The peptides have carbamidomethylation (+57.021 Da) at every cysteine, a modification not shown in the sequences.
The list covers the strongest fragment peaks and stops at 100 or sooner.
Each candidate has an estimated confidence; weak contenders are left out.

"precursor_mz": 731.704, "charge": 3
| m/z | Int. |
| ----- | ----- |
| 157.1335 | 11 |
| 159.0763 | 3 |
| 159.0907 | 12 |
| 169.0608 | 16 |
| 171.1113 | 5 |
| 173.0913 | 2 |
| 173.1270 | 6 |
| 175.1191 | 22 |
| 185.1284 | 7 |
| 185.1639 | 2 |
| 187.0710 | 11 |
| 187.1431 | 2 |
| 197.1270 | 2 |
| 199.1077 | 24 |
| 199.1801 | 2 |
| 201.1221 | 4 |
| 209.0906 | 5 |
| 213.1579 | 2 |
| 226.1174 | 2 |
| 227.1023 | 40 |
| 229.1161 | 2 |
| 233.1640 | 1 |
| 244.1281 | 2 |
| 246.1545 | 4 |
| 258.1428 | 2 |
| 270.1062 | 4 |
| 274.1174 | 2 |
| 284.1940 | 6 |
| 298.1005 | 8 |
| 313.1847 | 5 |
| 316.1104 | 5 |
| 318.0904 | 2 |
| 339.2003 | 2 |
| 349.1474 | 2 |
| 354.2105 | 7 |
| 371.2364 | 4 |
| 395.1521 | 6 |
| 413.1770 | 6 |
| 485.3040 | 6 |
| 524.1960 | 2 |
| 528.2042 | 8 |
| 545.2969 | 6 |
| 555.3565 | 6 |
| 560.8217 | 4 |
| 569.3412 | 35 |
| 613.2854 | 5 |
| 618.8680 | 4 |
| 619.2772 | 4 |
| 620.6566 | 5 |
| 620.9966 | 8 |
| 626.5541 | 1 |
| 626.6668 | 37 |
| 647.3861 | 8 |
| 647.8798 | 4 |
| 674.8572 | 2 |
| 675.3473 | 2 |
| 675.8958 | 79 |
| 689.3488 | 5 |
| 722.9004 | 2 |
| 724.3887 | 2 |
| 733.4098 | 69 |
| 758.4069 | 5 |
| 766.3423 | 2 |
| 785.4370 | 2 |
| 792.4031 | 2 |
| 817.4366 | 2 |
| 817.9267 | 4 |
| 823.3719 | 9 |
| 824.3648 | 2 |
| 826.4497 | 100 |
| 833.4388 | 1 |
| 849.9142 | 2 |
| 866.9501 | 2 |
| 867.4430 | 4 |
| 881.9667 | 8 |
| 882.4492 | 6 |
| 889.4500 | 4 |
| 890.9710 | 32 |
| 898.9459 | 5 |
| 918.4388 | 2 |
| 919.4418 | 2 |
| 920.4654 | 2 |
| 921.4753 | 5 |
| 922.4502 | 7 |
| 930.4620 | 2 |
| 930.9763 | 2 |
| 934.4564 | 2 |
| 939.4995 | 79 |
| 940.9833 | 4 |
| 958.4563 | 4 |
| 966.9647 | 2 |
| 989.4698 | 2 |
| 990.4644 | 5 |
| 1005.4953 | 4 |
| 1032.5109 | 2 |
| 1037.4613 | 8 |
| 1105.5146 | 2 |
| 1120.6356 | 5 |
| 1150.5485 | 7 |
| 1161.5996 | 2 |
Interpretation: EGEPEWDGGVPVRTEAIPVR (99%)
Molecular formula: C96H149N27O32
Bond coverage: 12 of 19
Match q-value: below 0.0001
Order not fixed by the main ion series: E1-G2, P11-E15, A16-I17, P18-V19
Peak labels:
157.1335  int. AI-CO
159.0763  a2
159.0907  imm W
169.0608  b2-H2O
175.1191  y1
185.1284  int. AI
187.0710  b2
197.1270  int. VP
199.1077  int. EP-CO
209.0906  int. EP-H2O
227.1023  int. EP
298.1005  b3-H2O
316.1104  b3
354.2105  y3-NH3
371.2364  y3
395.1521  b4-H2O
524.1960  b5-H2O
555.3565  y5
560.8217  y10-NH3^2+
569.3412  y10^2+
618.8680  y11^2+
626.6668  y17^3+
647.3861  y12^2+
675.8958  y13^2+
733.4098  y14^2+
817.4366  y15-H2O^2+
817.9267  y15-NH3^2+
826.4497  y15^2+
881.9667  y16-H2O^2+
882.4492  y16-NH3^2+
890.9710  y16^2+
930.9763  y17-NH3^2+
939.4995  y17^2+
1120.6356  y10-NH3

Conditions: The origin of the sample is Frankia alni ACN14a. The sample: strain: ACN14a. The digesting enzyme was trypsin. Acquisition was done on Q Exactive.